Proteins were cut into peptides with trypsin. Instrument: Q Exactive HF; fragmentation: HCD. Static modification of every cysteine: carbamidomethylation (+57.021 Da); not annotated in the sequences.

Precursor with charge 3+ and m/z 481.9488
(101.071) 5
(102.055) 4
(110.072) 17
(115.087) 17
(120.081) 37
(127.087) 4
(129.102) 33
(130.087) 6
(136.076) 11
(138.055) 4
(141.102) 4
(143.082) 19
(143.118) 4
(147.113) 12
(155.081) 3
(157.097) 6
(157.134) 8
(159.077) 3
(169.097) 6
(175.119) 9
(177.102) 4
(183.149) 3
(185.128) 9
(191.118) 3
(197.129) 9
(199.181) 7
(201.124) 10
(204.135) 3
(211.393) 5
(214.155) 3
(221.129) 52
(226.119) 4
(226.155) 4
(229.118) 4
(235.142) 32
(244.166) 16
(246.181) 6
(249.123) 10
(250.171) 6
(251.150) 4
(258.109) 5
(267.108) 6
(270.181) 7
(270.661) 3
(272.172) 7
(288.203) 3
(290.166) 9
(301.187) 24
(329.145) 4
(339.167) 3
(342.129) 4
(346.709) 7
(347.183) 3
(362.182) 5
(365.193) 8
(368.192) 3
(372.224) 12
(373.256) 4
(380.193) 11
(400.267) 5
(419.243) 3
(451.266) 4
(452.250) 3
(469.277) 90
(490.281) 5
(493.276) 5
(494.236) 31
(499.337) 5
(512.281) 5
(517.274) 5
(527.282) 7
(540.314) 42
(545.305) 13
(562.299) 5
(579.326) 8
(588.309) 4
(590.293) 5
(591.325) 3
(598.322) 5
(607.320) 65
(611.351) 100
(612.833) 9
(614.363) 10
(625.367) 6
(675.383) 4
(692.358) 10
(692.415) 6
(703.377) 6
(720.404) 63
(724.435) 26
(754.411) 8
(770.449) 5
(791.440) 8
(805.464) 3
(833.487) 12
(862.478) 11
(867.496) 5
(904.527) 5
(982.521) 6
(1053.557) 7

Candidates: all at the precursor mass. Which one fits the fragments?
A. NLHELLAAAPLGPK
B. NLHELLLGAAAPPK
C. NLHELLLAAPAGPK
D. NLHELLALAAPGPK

Answer: C, NLHELLLAAPAGPK. b and y ions matched: 10 for A, 9 for B, 16 for C and 14 for D.

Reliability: 0.99
Annotation: 102.055 = Imm-E | 110.072 = Imm-H | 115.087 = internal AA-CO | 127.087 = internal GP-CO | 129.102 = y1-H2O | 130.087 = y1-NH3 | 141.102 = internal AP-CO | 143.082 = internal AA | 147.113 = y1 | 155.081 = internal GP | 157.134 = internal LA-CO | 169.097 = internal AP | 185.128 = internal LA | 226.119 = internal PAG | 226.155 = y2-H2O | 235.142 = y5++ | 244.166 = y2 | 251.150 = internal LH | 267.108 = internal HE | 270.661 = y6++ | 301.187 = y3 | 347.183 = b3-H2O | 362.182 = internal LHE-H2O | 365.193 = b3 | 372.224 = y4 | 380.193 = internal LHE | 452.250 = y5-NH3 | 469.277 = y5 | 493.276 = internal LHEL | 494.236 = b4 | 540.314 = y6 | 579.326 = a5 | 590.293 = b5-NH3 | 607.320 = b5 | 611.351 = y7 | 703.377 = b6-NH3 | 720.404 = b6 | 724.435 = y8 | 833.487 = b7 | 904.527 = b8
Apparently also in the isolation window: QLDIVKPEDLGVDVKPR (4+), giving 175.119 = y1 | 272.172 = y2 | 400.267 = y3 | 499.337 = y4 | 614.363 = y5 | 770.449 = y7